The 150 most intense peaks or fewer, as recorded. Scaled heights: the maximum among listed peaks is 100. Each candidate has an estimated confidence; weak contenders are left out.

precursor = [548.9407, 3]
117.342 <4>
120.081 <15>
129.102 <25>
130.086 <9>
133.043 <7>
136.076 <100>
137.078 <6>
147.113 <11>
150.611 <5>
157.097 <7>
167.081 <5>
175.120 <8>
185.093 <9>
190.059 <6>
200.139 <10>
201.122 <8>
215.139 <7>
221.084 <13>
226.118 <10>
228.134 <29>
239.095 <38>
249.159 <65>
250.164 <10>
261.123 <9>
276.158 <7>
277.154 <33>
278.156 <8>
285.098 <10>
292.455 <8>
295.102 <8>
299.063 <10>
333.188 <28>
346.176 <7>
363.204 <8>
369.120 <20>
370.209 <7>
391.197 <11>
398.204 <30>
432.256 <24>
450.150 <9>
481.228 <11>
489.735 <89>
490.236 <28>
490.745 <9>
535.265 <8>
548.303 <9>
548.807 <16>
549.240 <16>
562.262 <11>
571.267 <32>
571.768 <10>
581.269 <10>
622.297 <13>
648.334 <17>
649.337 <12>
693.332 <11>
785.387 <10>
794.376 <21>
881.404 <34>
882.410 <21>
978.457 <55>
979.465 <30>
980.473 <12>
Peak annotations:
147.113,y1 +K
398.204,y4 +PD(-h2o)G
535.265,y5 +H
622.297,y6 +S
693.332,y7 +A
794.376,y8 +T
881.404,y9 +S
978.457,y10 +P
489.735,y10²⁺
571.267,y11²⁺ +Y
228.134,b3 +GGI
391.197,b4 +Y
129.102,y1-H2O
130.086,y1-NH3
481.228,y10-NH3²⁺
562.262,y11-H2O²⁺
785.387,y15-H2O²⁺
200.139,a3
363.204,a4
157.097,int. PS-CO
167.081,int. PS-H2O
185.093,int. PS
249.159,int. IY-CO
261.123,int. YP
277.154,int. IY
581.269,int. PSTASH
136.076,imm Y
137.078,imm Y 13C
250.164,int. IY-CO 13C
278.156,int. IY 13C
490.236,y10²⁺ 13C
571.768,y11²⁺ 13C
882.410,y9 13C
979.465,y10 13C
980.473,y10 13C2
Sequence: GGIYLYPSTASHPD(-h2o)GK - 85%
Modified residues: dehydration on D14; Calculated monoisotopic mass: 1643.7944 Da; Matched intensity: 70%; Observed mass: 1643.800 Da

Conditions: Peptides were generated by digestion with trypsin. Which instrument and fragmentation? Q Exactive and HCD.